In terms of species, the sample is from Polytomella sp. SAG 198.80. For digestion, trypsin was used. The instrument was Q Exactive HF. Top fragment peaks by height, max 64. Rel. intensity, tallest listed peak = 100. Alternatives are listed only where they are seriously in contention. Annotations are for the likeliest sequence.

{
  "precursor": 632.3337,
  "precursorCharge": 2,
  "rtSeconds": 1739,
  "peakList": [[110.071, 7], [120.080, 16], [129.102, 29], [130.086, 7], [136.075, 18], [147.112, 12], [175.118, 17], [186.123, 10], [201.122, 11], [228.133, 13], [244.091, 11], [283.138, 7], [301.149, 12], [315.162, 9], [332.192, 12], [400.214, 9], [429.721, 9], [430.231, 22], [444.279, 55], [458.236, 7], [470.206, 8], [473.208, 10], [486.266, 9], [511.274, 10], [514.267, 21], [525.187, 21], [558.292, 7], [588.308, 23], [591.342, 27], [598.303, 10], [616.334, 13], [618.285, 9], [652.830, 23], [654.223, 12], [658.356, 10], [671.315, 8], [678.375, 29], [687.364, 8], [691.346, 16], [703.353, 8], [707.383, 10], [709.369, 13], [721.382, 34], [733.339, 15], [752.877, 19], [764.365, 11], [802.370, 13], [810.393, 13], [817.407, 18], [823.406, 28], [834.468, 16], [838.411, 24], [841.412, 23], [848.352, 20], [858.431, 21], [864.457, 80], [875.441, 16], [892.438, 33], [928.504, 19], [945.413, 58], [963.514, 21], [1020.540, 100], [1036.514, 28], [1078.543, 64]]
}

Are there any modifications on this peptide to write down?
None.

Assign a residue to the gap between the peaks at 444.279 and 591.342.
Here the gap is 147.063, a match for phenylalanine (F) with its residue mass of 147.068.

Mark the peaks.
- y1, 147.112
- y4, 444.279
- y5, 591.342
- y6, 678.375
- y7, 864.457
- y8, 963.514
- y9, 1078.543
- b2, 186.123
- b3, 301.149
- b4, 400.214
- y1-H2O, 129.102
- y1-NH3, 130.086
- b3-H2O, 283.138
- b7-H2O, 802.370
- Imm-F, 120.080

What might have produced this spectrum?
GKDVWSFPTVK
Confidence: near certain

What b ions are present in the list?
b2, b3 and b4.